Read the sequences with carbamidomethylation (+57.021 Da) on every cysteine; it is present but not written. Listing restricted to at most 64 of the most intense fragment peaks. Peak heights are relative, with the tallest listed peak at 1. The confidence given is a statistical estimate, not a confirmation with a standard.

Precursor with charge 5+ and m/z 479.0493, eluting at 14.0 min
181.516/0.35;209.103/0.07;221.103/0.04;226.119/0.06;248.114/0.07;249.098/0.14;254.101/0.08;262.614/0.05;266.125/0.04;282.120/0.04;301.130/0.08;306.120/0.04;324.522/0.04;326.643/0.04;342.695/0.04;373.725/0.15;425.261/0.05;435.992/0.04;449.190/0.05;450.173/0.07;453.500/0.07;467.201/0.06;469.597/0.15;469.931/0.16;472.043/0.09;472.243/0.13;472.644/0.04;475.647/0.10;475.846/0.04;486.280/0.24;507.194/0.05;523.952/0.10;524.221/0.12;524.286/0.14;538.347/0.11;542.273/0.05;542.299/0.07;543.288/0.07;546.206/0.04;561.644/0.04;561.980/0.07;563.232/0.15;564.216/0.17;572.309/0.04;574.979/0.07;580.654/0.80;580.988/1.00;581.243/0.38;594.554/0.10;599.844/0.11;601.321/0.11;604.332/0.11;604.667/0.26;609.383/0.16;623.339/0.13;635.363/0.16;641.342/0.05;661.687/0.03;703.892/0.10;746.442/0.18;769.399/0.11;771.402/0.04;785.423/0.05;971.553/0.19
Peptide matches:
  QHGSGGGAGLYHAVQPQHALHLR (0.99)
Chemical formula: C104H159N37O29 | Precursor mass error: -0.1 ppm | Explained intensity: 77% | Backbone bonds with an ion: 15 of 22 | Protein match: Uncharacterized protein (CHLRE_03g199871v5, A0A2K3DZJ7) | Neutral mass: 2390.210 Da
Assignments:
209.103  HA internal
226.119  QP internal
248.114  b2-18
249.098  b2-17
254.101  b6-17^2+
262.614  b6^2+
266.125  b2
282.120  b7-18^2+
301.130  YH internal
306.120  b3-17
324.522  y8^3+
326.643  b8^2+
373.725  y6^2+
425.261  y3
449.190  b5-18
450.173  b5-17
467.201  b5
469.597  y12^3+
469.931  y12^3+ 13C
475.647  precursor-17^5+
475.846  precursor-17^5+ 13C
486.280  y8^2+
507.194  b6-17
523.952  y13^3+
524.221  b6
524.286  y13^3+ 13C
538.347  y4
561.644  y14^3+
561.980  y14^3+ 13C
563.232  b7-18
564.216  b7-17
580.654  y15^3+
580.988  y15^3+ 13C
581.243  b7
599.844  y10^2+
604.332  y16^3+
609.383  y5
623.339  y17^3+
635.363  y11^2+
703.892  y12^2+
746.442  y6
785.423  y13^2+
971.553  y8

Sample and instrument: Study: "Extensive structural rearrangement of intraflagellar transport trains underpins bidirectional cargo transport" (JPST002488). The sample material stems from Chlamydomonas reinhardtii. Sample details: strain: CC-4422 (dhc1b-3, mt+); genotype: dhc1b-3 temperature-sensitive dynein-2 heavy chain mutant; material: cilia; treatment: 34 °C for 10 hours, in situ DSSO cross-linking; medium: Tris-acetate-phosphate (TAP); extract: DSSO cross-linked peptides, size exclusion chromatography fraction; fraction: SEC B2. enzyme=trypsin. Recorded on Orbitrap Eclipse.